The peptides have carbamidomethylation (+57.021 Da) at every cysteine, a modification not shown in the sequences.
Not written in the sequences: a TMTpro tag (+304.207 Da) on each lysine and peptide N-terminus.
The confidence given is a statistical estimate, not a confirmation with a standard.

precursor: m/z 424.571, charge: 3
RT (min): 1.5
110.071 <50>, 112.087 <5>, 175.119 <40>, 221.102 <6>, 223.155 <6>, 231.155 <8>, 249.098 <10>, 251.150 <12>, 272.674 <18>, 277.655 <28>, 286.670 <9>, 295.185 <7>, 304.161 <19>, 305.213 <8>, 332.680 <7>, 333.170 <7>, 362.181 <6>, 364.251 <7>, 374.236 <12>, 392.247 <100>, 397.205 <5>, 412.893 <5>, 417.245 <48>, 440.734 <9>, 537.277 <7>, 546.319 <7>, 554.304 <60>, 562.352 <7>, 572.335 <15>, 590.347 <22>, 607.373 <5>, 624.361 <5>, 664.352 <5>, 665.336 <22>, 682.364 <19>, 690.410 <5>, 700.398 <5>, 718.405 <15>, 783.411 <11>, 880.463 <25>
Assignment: SPTQHLER - confident
Mods: only the fixed ones | Molecular formula: C48[13C]7H91N15[15N]2O17 | Bond coverage: 7 of 7 | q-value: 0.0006 | Observed mass: 1270.691 Da
Ions assigned: 110.071 is Imm-H | 112.087 is Imm-R-NH3 | 175.119 is y1+ | 223.155 is internal-HL-CO | 251.150 is internal-HL | 277.655 is y4++ | 304.161 is y2+ | 305.213 is whole tag | 332.680 is y5-H2O++ | 333.170 is y5-NH3++ | 364.251 is a1+ | 392.247 is b1+ | 417.245 is y3+ | 440.734 is y7++ | 537.277 is y4-NH3+ | 554.304 is y4+ | 562.352 is a3+ | 572.335 is b3-H2O+ | 590.347 is b3+ | 664.352 is y5-H2O+ | 665.336 is y5-NH3+ | 682.364 is y5+ | 690.410 is a4+ | 700.398 is b4-H2O+ | 718.405 is b4+ | 783.411 is y6+ | 880.463 is y7+

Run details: In terms of species, the sample is from Homo sapiens. The peptides result from digestion with trypsin. MS2 spectra: HCD, acquired on Orbitrap Astral.